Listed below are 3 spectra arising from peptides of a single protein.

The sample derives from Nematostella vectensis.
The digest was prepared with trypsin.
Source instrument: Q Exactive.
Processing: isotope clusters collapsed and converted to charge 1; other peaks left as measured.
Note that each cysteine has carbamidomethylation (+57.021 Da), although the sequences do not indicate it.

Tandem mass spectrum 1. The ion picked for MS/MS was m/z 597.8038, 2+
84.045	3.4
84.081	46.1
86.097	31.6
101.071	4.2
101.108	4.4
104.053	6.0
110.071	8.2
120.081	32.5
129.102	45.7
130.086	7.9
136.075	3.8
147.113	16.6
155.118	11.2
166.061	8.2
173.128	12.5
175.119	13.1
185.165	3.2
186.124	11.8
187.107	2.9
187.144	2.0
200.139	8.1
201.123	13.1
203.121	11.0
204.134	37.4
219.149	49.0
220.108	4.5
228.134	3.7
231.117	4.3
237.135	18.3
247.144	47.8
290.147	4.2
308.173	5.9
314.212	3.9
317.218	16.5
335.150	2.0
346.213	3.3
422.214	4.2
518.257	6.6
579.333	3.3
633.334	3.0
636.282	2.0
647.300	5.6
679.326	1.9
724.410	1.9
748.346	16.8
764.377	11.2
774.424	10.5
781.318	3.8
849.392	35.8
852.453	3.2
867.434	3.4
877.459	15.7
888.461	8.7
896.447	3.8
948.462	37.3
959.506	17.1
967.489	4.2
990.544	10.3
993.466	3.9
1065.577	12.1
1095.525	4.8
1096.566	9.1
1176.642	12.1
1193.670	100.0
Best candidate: VFVTTEVEDR [confident, 99%]
Interpreted peaks: 175.12 y1 | 290.15 y2 | 518.26 y4 | 647.30 y5 | 748.35 y6 | 849.39 y7 | 948.46 y8 | 1095.53 y9 | 247.14 b2 | 346.21 b3 | 219.15 a2 | 84.05 imm E-H2O | 120.08 imm F

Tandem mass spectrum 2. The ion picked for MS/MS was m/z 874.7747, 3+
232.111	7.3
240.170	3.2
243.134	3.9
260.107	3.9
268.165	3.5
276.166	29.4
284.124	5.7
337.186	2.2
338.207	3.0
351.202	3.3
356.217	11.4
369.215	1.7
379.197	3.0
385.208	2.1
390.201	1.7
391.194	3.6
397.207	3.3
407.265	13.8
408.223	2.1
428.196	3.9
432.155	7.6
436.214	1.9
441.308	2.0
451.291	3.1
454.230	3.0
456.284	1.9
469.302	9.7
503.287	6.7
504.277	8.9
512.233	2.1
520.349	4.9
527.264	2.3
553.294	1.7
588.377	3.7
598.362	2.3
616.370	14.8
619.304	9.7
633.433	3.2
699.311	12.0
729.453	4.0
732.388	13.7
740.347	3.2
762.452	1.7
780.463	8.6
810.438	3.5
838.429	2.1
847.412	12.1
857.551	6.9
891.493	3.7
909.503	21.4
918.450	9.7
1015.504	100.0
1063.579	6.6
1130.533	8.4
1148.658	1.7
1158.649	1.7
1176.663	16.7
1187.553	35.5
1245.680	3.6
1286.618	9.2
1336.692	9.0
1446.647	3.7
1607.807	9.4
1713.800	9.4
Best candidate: VKVEGPGIEPGICVGDPADIDIDTR [confident, 99%]
Interpreted peaks: 276.17 y2 | 391.19 y3 | 504.28 y4 | 619.30 y5 | 732.39 y6 | 847.41 y7 | 918.45 y8 | 1015.50 y9 | 1130.53 y10 | 1187.55 y11 | 1286.62 y12 | 1446.65 y13 | 1713.80 y16 | 456.28 b4 | 780.46 b8 | 909.50 b9 | 1063.58 b11 | 1176.66 b12 | 1336.69 b13 | 1607.81 b16 | 762.45 b8-H2O | 891.49 b9-H2O | 1158.65 b12-H2O | 232.11 internal-CV-CO | 243.13 internal-IE | 260.11 internal-CV | 268.17 internal-PGI | 284.12 internal-EGP | 397.21 internal-PGIE | 428.20 internal-PGIC | 432.16 internal-CVGD | 512.23 internal-PADID | 527.26 internal-PGICV

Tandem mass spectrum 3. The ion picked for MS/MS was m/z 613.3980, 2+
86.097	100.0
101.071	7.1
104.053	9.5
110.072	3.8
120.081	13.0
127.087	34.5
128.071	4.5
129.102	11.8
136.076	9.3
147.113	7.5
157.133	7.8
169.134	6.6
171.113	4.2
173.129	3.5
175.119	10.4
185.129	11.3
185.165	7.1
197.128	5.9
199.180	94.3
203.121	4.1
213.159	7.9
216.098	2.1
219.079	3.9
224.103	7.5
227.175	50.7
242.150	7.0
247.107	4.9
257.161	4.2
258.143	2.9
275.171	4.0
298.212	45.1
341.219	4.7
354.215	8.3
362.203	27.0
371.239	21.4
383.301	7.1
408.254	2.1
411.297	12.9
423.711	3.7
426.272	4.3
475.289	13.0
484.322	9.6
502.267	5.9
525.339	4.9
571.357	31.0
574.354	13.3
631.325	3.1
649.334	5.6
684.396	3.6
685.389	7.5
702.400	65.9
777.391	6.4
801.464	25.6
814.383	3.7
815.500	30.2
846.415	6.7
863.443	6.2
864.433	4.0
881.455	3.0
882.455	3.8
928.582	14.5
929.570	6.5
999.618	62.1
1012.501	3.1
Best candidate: LIALLQVLSQK [confident, 99%]
Interpreted peaks: 147.11 y1 | 275.17 y2 | 362.20 y3 | 475.29 y4 | 574.35 y5 | 815.50 y7 | 408.25 y7 2+ | 928.58 y8 | 999.62 y9 | 227.18 b2 | 298.21 b3 | 411.30 b4 | 129.10 y1-H2O | 257.16 y2-H2O | 258.14 y2-NH3 | 685.39 y6-NH3 | 199.18 a2 | 383.30 a4 | 157.13 internal-IA-CO | 185.13 internal-IA | 185.17 internal-VL-CO | 213.16 internal-VL | 216.10 internal-SQ | 242.15 internal-LQ | 341.22 internal-LQV | 426.27 internal-ALLQ | 86.10 imm L/I | 101.07 imm Q

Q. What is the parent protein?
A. Calponin-homology (CH) domain-containing protein (NEMVEDRAFT_v1g239614, A7RNL3).